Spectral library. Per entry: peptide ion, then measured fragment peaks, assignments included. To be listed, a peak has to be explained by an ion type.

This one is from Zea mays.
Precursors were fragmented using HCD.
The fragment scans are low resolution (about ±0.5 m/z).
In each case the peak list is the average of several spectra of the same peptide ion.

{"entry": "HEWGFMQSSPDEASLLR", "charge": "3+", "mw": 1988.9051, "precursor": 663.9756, "m_z": [175.16, 249.17, 450.92, 493.45, 541.49, 559.46, 560.46, 629.40, 670.50, 688.51, 770.44, 788.43, 803.54, 804.52, 882.52, 900.60, 901.56, 916.47, 917.44, 985.48, 987.59, 1003.51, 1074.62, 1075.62, 1090.52, 1202.69], "relInt": [10, 3, 29, 10, 1, 21, 6, 12, 4, 33, 3, 33, 28, 8, 4, 100, 32, 11, 4, 10, 16, 3, 24, 9, 4, 3], "ann": ["y1", "b2-H2O", "y8^2+", "b8-H2O^2+", "y5-H2O", "y5", "y5 M+1", "a5", "y6-H2O", "y6", "b6-H2O", "b6", "y7", "y7 M+1", "y8-H2O", "y8", "y8 M+1", "b7", "b7 M+1", "b8-H2O", "y9", "b8", "y10", "y10 M+1", "b9", "y11"]}
How sure: firm

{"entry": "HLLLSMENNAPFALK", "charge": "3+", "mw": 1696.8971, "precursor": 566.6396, "m_z": [147.14, 223.20, 251.19, 260.22, 288.26, 331.29, 346.29, 364.29, 477.40, 478.36, 546.47, 547.45, 564.45, 575.47, 576.45, 646.50, 647.49, 677.49, 695.51, 760.52, 824.55, 857.57, 874.56, 938.57, 986.57, 1035.60], "relInt": [19, 21, 50, 13, 9, 18, 25, 27, 26, 19, 42, 7, 39, 100, 17, 35, 7, 22, 20, 20, 23, 13, 24, 14, 13, 7], "ann": ["y1", "a2", "b2", "y2", "y5^2+", "y3", "b3-H2O", "b3", "b4", "y4", "b5-H2O", "b5-H2O M+1", "b5", "y5", "y5 M+1", "y6", "y6 M+1", "b6-H2O", "b6", "y7", "b7", "y8-NH3", "y8", "b8", "y9-NH3", "b9-NH3"]}
How sure: firm

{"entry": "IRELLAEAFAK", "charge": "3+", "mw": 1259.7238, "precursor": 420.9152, "m_z": [130.09, 147.13, 200.16, 201.20, 218.20, 270.24, 365.25, 371.29, 399.27, 400.18, 436.31, 512.37, 513.40, 565.41, 625.49, 636.40, 696.53], "relInt": [13, 37, 12, 35, 42, 17, 32, 31, 57, 11, 45, 100, 16, 23, 63, 44, 19], "ann": ["y1-NH3", "y1", "y2-H2O or b3^2+", "y2-NH3", "y2", "b2", "y3", "a3", "b3", "b3 M+1", "y4", "b4", "b4 M+1", "y5 or y10-H2O^2+", "b5", "y6", "b6"]}
How sure: firm